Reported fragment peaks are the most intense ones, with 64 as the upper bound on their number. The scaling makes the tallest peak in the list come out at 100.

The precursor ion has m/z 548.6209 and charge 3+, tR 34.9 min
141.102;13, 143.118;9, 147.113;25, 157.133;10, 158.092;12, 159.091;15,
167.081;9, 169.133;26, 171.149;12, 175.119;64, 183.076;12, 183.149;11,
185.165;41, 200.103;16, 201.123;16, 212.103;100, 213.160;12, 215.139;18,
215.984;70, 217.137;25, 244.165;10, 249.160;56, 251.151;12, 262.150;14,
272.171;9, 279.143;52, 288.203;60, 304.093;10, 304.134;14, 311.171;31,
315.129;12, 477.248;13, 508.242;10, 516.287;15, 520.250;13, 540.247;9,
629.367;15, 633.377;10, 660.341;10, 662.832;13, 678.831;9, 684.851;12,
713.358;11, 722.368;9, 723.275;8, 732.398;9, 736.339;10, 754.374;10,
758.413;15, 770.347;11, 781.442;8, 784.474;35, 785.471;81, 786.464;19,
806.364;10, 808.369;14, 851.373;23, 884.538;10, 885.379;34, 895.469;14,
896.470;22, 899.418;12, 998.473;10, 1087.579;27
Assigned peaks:
  175.119 y1 +R
  288.203 y2 +L
  516.287 y4 +NN
  629.367 y5 +I
  758.413 y6 +E
  1087.579 y9 +LSE
  279.143 b4²⁺
  508.242 b8²⁺
  678.831 b11²⁺ +INN
  158.092 y1-NH3
  540.247 b4-NH3
  998.473 b8-NH3
Leading candidate: RREDLSEEINNLR, high, 99%
Formula: C66H114N24O25
Mass error: +1.3 ppm
Share of listed intensity explained: 23%
Backbone bonds with an ion: 6 of 12
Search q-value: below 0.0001
Taxon: Bos taurus
Precursor neutral mass: 1642.841 Da

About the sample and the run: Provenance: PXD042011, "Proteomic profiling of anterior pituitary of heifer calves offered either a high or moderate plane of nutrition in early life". The biological source of the sample is Bos taurus. Sample conditions: material: anterior pituitary; time: 21 weeks of age. Digestion enzyme: trypsin. Acquisition details: instrument Q Exactive HF, fragmentation HCD.